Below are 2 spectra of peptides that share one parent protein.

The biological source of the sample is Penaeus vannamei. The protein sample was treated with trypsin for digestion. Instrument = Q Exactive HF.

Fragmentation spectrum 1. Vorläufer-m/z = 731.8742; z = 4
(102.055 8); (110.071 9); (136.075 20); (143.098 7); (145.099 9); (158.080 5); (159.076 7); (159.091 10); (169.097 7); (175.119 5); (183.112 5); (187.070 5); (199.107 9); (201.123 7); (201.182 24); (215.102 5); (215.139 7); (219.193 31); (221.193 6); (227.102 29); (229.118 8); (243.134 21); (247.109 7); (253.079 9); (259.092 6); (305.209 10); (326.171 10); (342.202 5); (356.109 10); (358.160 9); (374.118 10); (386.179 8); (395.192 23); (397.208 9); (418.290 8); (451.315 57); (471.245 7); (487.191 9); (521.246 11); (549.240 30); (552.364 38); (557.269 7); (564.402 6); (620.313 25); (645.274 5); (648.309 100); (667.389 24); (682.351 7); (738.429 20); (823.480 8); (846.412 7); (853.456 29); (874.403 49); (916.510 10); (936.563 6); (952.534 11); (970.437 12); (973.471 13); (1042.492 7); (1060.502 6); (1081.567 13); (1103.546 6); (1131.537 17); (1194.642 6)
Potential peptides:
  RDNYVPEVSALEEDIIEVDADTK[+304.2054] (almost certain, 99%)
Fragment matches:
451.32 y1
552.36 y2
667.39 y3
738.43 y4
853.46 y5
1081.57 y7
1194.64 y8
386.18 b3
549.24 b4
648.31 b5
874.40 b7
973.47 b8
1060.50 b9
1131.54 b10
1042.49 b9-H2O
557.27 b10-H2O^2
521.25 a4
620.31 a5
846.41 a7
1103.55 a10
159.08 int. SA
187.07 int. DA
199.11 int. PE-CO
201.12 int. EV-CO
215.10 int. VD
215.14 int. LE-CO
227.10 int. PE
229.12 int. EV
243.13 int. LE
259.09 int. EE
326.17 int. VPE
342.20 int. DII
356.11 int. EED-H2O
358.16 int. EDI
374.12 int. EED
471.25 int. EDII
102.06 immonium E
136.08 immonium Y
305.21 cleaved tag

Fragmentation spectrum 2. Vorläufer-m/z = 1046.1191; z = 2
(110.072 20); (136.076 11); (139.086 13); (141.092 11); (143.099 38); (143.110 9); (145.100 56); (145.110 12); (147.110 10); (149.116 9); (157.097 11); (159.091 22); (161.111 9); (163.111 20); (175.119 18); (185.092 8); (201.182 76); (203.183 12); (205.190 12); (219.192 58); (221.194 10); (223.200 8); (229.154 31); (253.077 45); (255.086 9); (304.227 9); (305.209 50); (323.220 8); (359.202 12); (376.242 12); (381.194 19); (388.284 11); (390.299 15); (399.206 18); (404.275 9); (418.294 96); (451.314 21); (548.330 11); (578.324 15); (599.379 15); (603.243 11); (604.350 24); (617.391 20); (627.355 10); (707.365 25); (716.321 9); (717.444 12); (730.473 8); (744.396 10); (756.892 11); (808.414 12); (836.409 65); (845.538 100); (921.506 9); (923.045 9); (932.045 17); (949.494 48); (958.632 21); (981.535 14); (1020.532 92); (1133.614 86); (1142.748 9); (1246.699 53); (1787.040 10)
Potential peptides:
  [+304.2054]-IC[+57.0215]EEIAIIPSK[+304.2054]PL (almost certain, 99%)
Fragment matches:
229.15 y2
845.54 y5
1142.75 y8
418.29 b1
578.32 b2
707.37 b3
836.41 b4
949.49 b5
1020.53 b6
1133.61 b7
1246.70 b8
932.05 b11^2
730.47 y4-H2O
923.05 b11-H2O^2
390.30 a1
808.41 a4
157.10 int. PS-CO
185.09 int. PS
599.38 int. PSK[+304.2054]-H2O
617.39 int. PSK[+304.2054]
305.21 cleaved tag

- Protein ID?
  Small ribosomal subunit protein eS17 (C7M84_013113, A0A423SX22).

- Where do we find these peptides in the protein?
  ICEEIAIIPSKPL (34-46), RDNYVPEVSALEEDIIEVDADTK (81-103).

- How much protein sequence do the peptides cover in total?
  Residues covered: 36; residues in the protein: 131; coverage: 27%.